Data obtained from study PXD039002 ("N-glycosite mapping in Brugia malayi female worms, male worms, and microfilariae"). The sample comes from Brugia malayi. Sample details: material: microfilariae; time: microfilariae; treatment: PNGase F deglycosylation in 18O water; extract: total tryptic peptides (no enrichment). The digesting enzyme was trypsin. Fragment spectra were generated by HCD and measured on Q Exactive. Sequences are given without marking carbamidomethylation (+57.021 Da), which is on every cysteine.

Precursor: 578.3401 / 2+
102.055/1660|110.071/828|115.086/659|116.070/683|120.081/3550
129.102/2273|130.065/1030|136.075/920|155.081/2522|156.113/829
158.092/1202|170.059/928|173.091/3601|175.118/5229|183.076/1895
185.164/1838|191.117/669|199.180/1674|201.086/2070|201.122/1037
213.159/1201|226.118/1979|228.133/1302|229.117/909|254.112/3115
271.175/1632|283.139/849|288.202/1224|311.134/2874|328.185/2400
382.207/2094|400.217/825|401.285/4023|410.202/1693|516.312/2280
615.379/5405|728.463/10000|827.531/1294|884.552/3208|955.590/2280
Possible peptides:
#1 EAAGVIVDLIR [0.99]
Mods: none
Calculated mass: 1154.6659 Da
Matched intensity: 74%
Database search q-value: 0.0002
Taxon: Brugia malayi
Measured neutral mass: 1154.666 Da
Labelled peaks: 102.06: a1 | 158.09: y1-17 | 173.09: a2 | 175.12: y1 | 183.08: b2-18 | 185.16: int. VI-28 | 201.09: b2 | 201.12: int. DL-28 | 213.16: int. VI | 228.13: int. AGV | 229.12: int. DL | 254.11: b3-18 | 271.18: y2-17 | 288.20: y2 | 311.13: b4-18 | 328.19: int. IVD | 401.29: y3 | 410.20: b5-18 | 516.31: y4 | 615.38: y5 | 728.46: y6 | 827.53: y7 | 884.55: y8 | 955.59: y9